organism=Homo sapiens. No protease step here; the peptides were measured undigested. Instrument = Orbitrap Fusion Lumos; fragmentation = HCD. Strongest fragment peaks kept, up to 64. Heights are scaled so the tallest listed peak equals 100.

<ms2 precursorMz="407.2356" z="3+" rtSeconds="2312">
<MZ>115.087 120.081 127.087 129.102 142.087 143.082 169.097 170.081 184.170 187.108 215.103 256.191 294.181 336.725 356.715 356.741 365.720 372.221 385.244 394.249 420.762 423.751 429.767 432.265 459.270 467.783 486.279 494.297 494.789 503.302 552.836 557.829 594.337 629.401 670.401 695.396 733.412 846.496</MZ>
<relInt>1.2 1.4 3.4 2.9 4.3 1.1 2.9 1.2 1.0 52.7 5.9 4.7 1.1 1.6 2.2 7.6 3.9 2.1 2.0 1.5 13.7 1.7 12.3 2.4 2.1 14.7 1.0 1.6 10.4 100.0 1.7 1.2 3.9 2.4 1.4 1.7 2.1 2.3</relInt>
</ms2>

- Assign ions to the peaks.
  {"internal-AA-CO": 115.087, "immonium F": 120.081, "internal-AA": 143.082, "a2": 187.108, "b2": 215.103, "y2": 294.181, "y7-NH3 2+": 423.751, "y7 2+": 432.265, "y8-NH3 2+": 459.270, "y8 2+": 467.783, "y9-H2O 2+": 494.297, "y9-NH3 2+": 494.789, "y9 2+": 503.302, "y10 2+": 552.836, "y5": 594.337, "y6-NH3": 733.412, "y7-NH3": 846.496}

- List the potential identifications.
  DVAALRGSRKF (prob. 0.99)

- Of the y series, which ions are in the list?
  y2, y5, y7, y8, y9 and y10.

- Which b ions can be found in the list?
  b2.

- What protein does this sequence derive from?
  Signal transducer and activator of transcription 3 (STAT3, P40763), residues 374 to 384.

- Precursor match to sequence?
  Calculated m/z 407.2350 implies an error of +1.4 ppm.